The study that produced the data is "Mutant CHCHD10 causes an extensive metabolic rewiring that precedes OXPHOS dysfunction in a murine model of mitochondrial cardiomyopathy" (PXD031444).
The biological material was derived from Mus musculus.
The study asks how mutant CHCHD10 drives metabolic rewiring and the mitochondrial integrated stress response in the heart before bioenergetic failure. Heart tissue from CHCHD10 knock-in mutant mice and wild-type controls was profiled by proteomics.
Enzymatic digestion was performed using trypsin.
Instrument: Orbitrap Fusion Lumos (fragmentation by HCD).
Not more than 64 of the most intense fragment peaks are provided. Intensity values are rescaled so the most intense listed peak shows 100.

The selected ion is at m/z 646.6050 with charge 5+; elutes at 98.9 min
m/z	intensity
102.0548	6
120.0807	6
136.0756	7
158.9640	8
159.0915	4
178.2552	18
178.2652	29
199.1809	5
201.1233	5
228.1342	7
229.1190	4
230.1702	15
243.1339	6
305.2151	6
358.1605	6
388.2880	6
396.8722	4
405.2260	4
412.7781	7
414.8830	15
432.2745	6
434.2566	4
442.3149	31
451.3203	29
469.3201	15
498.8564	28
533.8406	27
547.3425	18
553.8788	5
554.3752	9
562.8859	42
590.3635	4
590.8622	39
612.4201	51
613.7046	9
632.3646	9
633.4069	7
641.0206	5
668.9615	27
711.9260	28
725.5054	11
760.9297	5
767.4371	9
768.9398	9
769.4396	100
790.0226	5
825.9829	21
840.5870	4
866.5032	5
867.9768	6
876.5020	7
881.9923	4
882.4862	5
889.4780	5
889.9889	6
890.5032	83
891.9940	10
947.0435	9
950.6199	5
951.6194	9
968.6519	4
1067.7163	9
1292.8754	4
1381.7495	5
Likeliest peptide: (+304.21)-SK(+304.21)LENLEDLEIIVQLK(+304.21)K(+304.21)
Estimated confidence: 99%
Alternatives: -
Chemical formula: C122[13C]28H258N26[15N]8O41; Monoisotopic mass: 3227.9851 Da; Mass error: +1.1 ppm; Matched intensity: 68%; Cleavages seen: 14 of 16; From protein: Ankyrin repeat domain-containing protein 1 (Ankrd1, Q9CR42); Taxon: Mus musculus; Neutral mass: 3227.989 Da; Residues the ladder does not order: S1-K2, L6-E7
Peak assignments: 451.3203 (y1) | 442.3149 (y2^2) | 498.8564 (y3^2) | 562.8859 (y4^2) | 612.4201 (y5^2) | 668.9615 (y6^2) | 725.5054 (y7^2) | 790.0226 (y8^2) | 412.7781 (b2^2) | 469.3201 (b3^2) | 533.8406 (b4^2) | 590.8622 (b5^2) | 711.9260 (b7^2) | 769.4396 (b8^2) | 825.9829 (b9^2) | 890.5032 (b10^2) | 947.0435 (b11^2) | 554.3752 (y4-NH3^2) | 760.9297 (b8-NH3^2) | 881.9923 (b10-NH3^2) | 201.1233 (DL-CO internal) | 228.1342 (NL internal) | 229.1190 (DL internal) | 243.1339 (LE internal) | 358.1605 (LED internal) | 102.0548 (immonium E) | 305.2151 (intact tag) | 882.4862 (b10-NH3^2+i)